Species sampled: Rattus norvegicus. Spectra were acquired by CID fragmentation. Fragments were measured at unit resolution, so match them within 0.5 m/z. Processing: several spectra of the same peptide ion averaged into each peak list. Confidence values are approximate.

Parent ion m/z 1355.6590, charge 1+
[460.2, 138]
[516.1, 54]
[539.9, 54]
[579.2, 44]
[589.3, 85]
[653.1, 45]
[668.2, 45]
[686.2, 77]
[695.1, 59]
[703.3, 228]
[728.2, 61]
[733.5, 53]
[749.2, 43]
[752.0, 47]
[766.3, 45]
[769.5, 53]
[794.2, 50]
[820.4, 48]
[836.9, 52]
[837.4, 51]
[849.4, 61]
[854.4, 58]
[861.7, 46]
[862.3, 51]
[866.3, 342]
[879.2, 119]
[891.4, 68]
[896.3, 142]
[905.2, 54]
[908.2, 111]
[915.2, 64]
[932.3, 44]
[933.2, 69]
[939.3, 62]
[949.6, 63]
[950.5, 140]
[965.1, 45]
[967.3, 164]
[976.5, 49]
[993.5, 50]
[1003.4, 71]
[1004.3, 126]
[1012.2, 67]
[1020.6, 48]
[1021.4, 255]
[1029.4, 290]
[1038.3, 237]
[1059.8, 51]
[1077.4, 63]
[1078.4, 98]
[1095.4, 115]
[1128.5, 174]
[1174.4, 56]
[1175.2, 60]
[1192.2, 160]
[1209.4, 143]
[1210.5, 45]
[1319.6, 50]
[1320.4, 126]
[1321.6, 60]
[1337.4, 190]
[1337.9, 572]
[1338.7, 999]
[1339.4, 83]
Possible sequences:
1. INVYYNEAAGNK (prob. 99%)
PTMs: none | Molecular formula: C60H90N16O20 | Calculated monoisotopic mass: 1354.6517 Da | Explained intensity: 43% | Bonds covered: 10 of 11 | Protein match: Tubulin beta-2A chain (Tubb2a, P85108) | Location: 47-58 | Taxon: Rattus norvegicus
Interpreted peaks: prec-NH3 (1338.7) | y8 (866.3) | y9 (1029.4) | b9 (1038.3) | y7 (703.3) | y10 (1128.5) | b8 (967.3) | b11 (1209.4) | b7 (896.3) | y5 (460.2) | b10 (1095.4) | y6 (589.3) | b11 isotope (1210.5)